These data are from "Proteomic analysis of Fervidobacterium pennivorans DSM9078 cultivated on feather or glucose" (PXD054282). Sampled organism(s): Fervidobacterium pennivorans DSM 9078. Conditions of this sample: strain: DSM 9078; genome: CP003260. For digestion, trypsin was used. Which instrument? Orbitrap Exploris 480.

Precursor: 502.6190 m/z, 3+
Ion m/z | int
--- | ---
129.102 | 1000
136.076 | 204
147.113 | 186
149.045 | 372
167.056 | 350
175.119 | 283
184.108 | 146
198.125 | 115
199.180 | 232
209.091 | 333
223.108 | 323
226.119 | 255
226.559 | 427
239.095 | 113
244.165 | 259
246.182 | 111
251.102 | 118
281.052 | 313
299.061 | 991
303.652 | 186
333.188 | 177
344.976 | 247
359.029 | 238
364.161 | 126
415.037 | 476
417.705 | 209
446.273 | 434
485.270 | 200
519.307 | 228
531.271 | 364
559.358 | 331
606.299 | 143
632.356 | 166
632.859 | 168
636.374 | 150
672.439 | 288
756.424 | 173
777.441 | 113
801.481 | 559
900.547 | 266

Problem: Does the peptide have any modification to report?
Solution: No modifications to list.

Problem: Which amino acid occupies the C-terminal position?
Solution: R, arginine.

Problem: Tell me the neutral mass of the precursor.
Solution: The calculation (m/z − 1.00728) × 3 returns 1504.835 Da.

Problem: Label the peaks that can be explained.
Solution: 175.119 y1, 226.119 b2-NH3, 303.652 b5^2, 333.188 y3, 364.161 internal-PEH, 417.705 b7^2, 446.273 y4, 519.307 y9^2, 559.358 y5, 606.299 b5, 632.356 y11^2, 632.859 y11^2 isotope, 672.439 y6, 801.481 y7, 900.547 y8

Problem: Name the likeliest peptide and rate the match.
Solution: NKPEHVEIILTGR (99%)

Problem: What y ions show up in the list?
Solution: y1, y3, y4, y5, y6, y7, y8, y9 and y11.